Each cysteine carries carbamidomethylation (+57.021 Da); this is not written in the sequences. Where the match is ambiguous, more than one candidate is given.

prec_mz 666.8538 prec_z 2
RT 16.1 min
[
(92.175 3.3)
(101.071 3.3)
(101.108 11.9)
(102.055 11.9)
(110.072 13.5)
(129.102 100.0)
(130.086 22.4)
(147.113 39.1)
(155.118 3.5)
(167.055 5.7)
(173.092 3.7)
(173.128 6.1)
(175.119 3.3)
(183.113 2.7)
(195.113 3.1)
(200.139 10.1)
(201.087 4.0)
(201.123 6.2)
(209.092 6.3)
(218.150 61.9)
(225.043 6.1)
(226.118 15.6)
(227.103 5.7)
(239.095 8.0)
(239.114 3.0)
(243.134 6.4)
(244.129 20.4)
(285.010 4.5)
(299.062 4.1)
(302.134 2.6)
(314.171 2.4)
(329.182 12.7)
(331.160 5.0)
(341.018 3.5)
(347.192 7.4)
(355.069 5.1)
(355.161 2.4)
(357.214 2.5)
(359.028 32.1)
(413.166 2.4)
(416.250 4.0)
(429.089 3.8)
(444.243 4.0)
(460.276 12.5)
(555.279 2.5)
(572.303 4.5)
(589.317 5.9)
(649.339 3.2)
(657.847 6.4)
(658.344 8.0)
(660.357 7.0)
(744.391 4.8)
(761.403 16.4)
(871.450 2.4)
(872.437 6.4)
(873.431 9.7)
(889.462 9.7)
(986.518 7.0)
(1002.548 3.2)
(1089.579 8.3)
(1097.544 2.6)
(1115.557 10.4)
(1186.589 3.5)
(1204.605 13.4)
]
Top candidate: KDSLQTAELEAK - 99%
Molecular formula: C56H97N15O22; Mass error: -0.2 ppm; Matched intensity: 80%; Bonds covered: 11 of 11; Protein: Phenylalanine--tRNA ligase alpha subunit (pheS, B6EN08); Location: 75-86; Species: Aliivibrio salmonicida; Neutral mass: 1331.693 Da
Fragment assignments:
y1: 147.113
y2: 218.150
y3: 347.192
y4: 460.276
y5: 589.317
y6: 660.357
y7: 761.403
y8: 889.462
y9: 1002.548
y10: 1089.579
y11: 1204.605
b2: 244.129
b3: 331.160
b4: 444.243
b5: 572.303
b7: 744.391
b8: 873.431
b9: 986.518
b10: 1115.557
b11: 1186.589
y1-H2O: 129.102
y1-NH3: 130.086
y2-H2O: 200.139
y2-NH3: 201.123
y3-H2O: 329.182
y8-H2O: 871.450
y8-NH3: 872.437
b2-H2O: 226.118
b2-NH3: 227.103
b5-NH3: 555.279
b10-H2O: 1097.544
a1: 101.108
a4: 416.250
parent-H2O(2+): 657.847
parent-NH3(2+): 658.344
internal-TA: 173.092
internal-AE: 201.087
internal-EL: 243.134
internal-TAE: 302.134
internal-AEL: 314.171
imm Q: 101.071
imm E: 102.055

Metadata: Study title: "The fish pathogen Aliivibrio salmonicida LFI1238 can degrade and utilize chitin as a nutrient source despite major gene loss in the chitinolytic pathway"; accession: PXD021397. Biological source: Aliivibrio salmonicida LFI1238. Cultures in minimal medium with 1% beta-chitin harvested at mid-exponential phase; supernatant, pellet and chitin-bound fractions; BugBuster lysis, TCA precipitation, short SDS-gel cleanup, in-gel trypsin digestion, C18 ZipTip; label-free LC-MS/MS on Q Exactive. Experimental condition: strain: LFI1238; medium: minimal medium with 1% beta-chitin as sole carbon source; time: mid-exponential phase. The protein sample was treated with trypsin for digestion. Mass spectrometer Q Exactive, fragmentation HCD.